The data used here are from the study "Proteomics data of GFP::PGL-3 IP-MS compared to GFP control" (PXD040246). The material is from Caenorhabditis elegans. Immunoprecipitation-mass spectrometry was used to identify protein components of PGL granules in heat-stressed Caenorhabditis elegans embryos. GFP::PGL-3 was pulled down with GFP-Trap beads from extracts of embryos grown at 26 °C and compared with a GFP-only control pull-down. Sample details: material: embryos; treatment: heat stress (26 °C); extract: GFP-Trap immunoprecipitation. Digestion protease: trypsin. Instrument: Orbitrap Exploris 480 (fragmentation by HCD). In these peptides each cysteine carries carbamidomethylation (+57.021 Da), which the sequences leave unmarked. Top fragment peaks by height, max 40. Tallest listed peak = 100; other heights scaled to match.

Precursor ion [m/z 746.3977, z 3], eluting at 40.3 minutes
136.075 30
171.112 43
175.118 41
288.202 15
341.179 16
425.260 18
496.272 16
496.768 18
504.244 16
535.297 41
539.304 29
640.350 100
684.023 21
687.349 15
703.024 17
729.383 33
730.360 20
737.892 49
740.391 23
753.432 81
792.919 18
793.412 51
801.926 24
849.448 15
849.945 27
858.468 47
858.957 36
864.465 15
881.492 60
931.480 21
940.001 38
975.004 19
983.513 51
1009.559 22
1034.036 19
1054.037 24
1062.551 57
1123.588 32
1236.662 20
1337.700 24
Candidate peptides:
1. LGTSYLQHTLNQQLTNHIR | secure
Formula: C97H157N31O30; Share of listed intensity explained: 86%; Bonds covered: 17 of 18; Source protein: Dynamin (dyn-1, P39055); Residues: 274-292; Precursor neutral mass: 2236.171 Da; Stretches of unproven order: H8-T9
Marked peaks: 136.075 -> imm Y | 171.112 -> b2 | 175.118 -> y1 | 288.202 -> y2 | 341.179 -> b4-H2O | 425.260 -> y3 | 496.272 -> y8-H2O 2+ | 496.768 -> y8-NH3 2+ | 504.244 -> b5-H2O | 539.304 -> y4 | 640.350 -> y5 | 729.383 -> y12-NH3 2+ | 737.892 -> y12 2+ | 740.391 -> prec-H2O 3+ | 753.432 -> y6 | 792.919 -> y13-H2O 2+ | 793.412 -> y13-NH3 2+ | 801.926 -> y13 2+ | 849.448 -> y14-H2O 2+ | 849.945 -> b15 2+ | 858.468 -> y14 2+ | 864.465 -> y7-NH3 | 881.492 -> y7 | 931.480 -> y15-NH3 2+ | 940.001 -> y15 2+ | 975.004 -> y16-NH3 2+ | 983.513 -> y16 2+ | 1009.559 -> y8 | 1034.036 -> y17 2+ | 1054.037 -> y18-NH3 2+ | 1062.551 -> y18 2+ | 1123.588 -> y9 | 1236.662 -> y10